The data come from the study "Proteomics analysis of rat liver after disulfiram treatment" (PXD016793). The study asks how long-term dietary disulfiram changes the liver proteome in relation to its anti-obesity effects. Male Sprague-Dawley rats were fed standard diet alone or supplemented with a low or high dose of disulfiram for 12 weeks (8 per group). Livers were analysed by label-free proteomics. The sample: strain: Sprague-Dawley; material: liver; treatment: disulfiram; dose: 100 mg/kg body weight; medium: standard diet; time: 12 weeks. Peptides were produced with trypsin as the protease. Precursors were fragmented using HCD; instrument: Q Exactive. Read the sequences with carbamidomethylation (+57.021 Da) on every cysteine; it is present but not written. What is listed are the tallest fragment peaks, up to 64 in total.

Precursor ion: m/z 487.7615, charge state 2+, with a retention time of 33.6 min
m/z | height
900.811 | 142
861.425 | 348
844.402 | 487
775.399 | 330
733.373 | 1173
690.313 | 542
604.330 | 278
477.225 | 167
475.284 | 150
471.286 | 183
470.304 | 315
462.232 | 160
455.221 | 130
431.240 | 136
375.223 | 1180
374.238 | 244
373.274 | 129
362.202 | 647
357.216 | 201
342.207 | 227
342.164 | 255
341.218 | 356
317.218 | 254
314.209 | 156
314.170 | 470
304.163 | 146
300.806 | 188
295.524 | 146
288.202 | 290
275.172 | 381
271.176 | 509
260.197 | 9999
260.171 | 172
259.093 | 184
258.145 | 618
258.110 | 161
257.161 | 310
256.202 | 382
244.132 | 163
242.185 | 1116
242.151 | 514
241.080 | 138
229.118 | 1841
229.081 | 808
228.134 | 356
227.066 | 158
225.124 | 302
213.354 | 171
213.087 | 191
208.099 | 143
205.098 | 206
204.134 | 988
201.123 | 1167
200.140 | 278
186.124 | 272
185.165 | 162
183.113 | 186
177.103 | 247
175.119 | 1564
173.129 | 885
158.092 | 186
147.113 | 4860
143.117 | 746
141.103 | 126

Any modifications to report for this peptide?
No, there is none to report.

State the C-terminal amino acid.
Lysine, written K.

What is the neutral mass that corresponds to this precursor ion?
Neutral mass = 2 × (m/z − 1.00728) = 973.508 Da.

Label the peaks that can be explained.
{"147.113": "y1 +K", "275.172": "y2 +Q", "362.202": "y3 +S", "475.284": "y4 +I", "604.330": "y5 +E", "733.373": "y6 +E", "861.425": "y7 +Q", "242.151": "b2 +IQ", "257.161": "y2-18", "258.145": "y2-17", "844.402": "y7-17", "225.124": "b2-17"}

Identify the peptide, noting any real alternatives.
IQEEISQK [probable]